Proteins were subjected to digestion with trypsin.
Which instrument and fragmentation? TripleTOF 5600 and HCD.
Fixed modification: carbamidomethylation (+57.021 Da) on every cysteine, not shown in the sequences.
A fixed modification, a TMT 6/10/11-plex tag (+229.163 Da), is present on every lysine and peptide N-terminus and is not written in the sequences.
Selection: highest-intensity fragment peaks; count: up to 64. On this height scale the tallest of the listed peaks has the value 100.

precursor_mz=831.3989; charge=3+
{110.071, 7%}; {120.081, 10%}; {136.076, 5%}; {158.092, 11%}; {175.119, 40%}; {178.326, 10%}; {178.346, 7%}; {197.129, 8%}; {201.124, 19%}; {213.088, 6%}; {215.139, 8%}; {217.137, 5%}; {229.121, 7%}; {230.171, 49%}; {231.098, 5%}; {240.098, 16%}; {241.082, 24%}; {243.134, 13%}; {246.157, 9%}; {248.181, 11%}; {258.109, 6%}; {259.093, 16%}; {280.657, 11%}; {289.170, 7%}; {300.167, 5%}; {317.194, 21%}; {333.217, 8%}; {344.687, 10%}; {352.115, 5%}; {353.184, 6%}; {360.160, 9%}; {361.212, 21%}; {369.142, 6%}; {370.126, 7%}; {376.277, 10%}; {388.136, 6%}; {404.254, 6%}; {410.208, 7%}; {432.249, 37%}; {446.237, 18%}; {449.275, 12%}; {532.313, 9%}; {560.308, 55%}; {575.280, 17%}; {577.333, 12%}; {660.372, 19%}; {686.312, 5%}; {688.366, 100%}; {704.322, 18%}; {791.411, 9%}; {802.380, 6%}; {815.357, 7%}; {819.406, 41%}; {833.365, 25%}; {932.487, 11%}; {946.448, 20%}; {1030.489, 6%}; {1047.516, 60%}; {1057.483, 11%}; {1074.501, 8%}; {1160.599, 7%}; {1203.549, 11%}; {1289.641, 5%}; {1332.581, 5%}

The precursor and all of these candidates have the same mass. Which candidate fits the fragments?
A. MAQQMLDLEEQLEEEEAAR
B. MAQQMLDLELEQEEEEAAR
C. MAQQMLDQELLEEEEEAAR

Option A, MAQQMLDLEEQLEEEEAAR. Matched b and y ion counts: 20 for A, 18 for B and 14 for C.

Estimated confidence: 0.99
Annotated peaks: y1-NH3 (158.092); y1 (175.119); int LE-CO (215.139); whole tag (230.171); int EE-CO (231.098); int EQ-H2O (240.098); int EE-H2O (241.082); int LE (243.134); y2 (246.157); int EQ (258.109); int EE (259.093); y3-NH3 (300.167); y3 (317.194); a1 (333.217); int MLD (360.160); b1 (361.212); int EEE-H2O (370.126); int EEE (388.136); a2 (404.254); b2 (432.249); y4 (446.237); a3 (532.313); b3 (560.308); y5 (575.280); a4 (660.372); y6-H2O (686.312); b4 (688.366); y6 (704.322); a5 (791.411); b5-NH3 (802.380); y7-H2O (815.357); b5 (819.406); y7 (833.365); b6 (932.487); y8 (946.448); b7-NH3 (1030.489); b7 (1047.516); y9-NH3 (1057.483); y9 (1074.501); b8 (1160.599); y10 (1203.549); b9 (1289.641); y11 (1332.581)